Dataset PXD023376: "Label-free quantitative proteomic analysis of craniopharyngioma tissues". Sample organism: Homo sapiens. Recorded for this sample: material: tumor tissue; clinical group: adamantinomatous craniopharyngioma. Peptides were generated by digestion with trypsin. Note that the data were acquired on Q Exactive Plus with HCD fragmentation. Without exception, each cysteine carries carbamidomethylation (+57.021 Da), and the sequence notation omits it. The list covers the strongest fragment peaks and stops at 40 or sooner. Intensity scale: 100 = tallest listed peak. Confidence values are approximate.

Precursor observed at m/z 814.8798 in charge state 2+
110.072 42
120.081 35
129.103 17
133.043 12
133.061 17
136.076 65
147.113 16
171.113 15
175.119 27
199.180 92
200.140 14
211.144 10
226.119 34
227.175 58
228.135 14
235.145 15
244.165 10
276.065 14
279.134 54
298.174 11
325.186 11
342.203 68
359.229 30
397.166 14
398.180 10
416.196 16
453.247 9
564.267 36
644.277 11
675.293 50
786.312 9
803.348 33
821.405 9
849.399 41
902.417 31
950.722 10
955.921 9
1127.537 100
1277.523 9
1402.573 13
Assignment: LLDCPQVQCVHPY - 0.99
PTMs: only the fixed ones
Molecular formula: C71H109N19O21S2
Theoretical neutral mass: 1627.7487 Da
Mass error: -2.2 ppm
Explained intensity: 74%
Backbone bonds with an ion: 8 of 12
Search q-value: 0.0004
Taxon: Homo sapiens
Peptide ends: one end was not made by the enzyme
Ions assigned: imm H 110.072; imm C(cam) 133.043; imm Y 136.076; a2 199.180; QV-CO internal 200.140; PQ internal 226.119; b2 227.175; QV internal 228.135; DC internal 276.065; y2 279.134; PQV internal 325.186; b3 342.203; CVH internal 397.166; y3-H2O 398.180; y3 416.196; PQVQ internal 453.247; y9^2 564.267; y10^2 644.277; y5 675.293; y6-NH3 786.312; y6 803.348; y7 902.417; y9 1127.537; y11 1402.573